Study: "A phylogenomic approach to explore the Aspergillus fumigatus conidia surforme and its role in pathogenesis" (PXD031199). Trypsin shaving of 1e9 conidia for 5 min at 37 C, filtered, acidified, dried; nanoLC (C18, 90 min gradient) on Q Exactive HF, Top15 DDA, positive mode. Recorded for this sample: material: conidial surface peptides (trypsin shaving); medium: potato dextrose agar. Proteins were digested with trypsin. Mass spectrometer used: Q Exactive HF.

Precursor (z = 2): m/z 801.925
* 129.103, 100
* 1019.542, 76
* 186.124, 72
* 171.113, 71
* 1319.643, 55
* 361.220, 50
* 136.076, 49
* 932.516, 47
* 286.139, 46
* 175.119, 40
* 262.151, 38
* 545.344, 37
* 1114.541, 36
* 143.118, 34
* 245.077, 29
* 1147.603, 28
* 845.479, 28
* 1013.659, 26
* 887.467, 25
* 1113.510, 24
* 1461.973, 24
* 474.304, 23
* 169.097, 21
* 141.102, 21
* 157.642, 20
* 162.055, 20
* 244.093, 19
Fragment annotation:
  175.119 y(1)
  262.151 y(2)
  361.220 y(3)
  474.304 y(4)
  545.344 y(5)
  845.479 y(8)
  932.516 y(9)
  1019.542 y(10)
  1147.603 y(11)
  1319.643 y(13)
  171.113 b(2)
  143.118 a(2)
  244.093 DQ internal
  286.139 IGD internal
What it could be:
  VAIGDQSSSNVAIVSR - firm, 99%
PTMs: none | Elemental formula: C66H115N21O25 | Theoretical neutral mass: 1601.8373 Da | Intensity explained: 56% | Bond coverage: 11 of 15 | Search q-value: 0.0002 | Cleavage: one end was not made by the enzyme | Order not shown by the fragments: V1-A2, G4-D5, S9-V11